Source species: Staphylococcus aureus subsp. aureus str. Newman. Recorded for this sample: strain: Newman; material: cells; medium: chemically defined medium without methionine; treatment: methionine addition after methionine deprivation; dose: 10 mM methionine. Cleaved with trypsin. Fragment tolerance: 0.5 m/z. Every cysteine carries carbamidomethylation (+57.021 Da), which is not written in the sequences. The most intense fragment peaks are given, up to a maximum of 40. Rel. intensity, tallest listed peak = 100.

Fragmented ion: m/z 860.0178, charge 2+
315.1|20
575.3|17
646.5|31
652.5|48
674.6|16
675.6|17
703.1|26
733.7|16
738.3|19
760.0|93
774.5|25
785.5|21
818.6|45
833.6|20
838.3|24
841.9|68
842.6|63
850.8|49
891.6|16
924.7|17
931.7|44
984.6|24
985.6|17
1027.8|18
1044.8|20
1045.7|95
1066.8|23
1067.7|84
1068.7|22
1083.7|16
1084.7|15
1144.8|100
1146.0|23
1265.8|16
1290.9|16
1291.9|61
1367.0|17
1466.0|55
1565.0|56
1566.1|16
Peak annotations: 652.5 (y6), 818.6 (y7 +R(+10)), 931.7 (y8 +I), 1045.7 (y9 +N), 1144.8 (y10 +V), 1291.9 (y11 +F), 703.1 (y12^2 +L), 760.0 (y13^2 +N), 315.1 (b3 +SLN), 575.3 (b5 +LF), 674.6 (b6 +V), 1067.7 (b9 +NIR(+10)), 1265.8 (b11 +PT), 1466.0 (b13 +TV), 733.7 (b13^2), 1565.0 (b14 +V), 1027.8 (y9-H2O), 646.5 (y11^2 or a6), 850.8 (precursor-H2O^2), 1068.7 (b9+i), 1566.1 (b14+i)
Assignment: SLNLFVNIR(+10)PTTVVK(+8) (0.99)
Molecular formula: C66[13C]12H133N15[15N]6O21 | Calculated monoisotopic mass: 1718.0210 Da | Precursor mass error: +0.1 ppm | Share of listed intensity explained: 67% | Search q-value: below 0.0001 | Source protein: 3-isopropylmalate dehydrogenase (leuB, A0A0H3KE25) | Location: 96-110 | Residues whose order the peaks leave open: S1-L2, P10-T11, T12-V13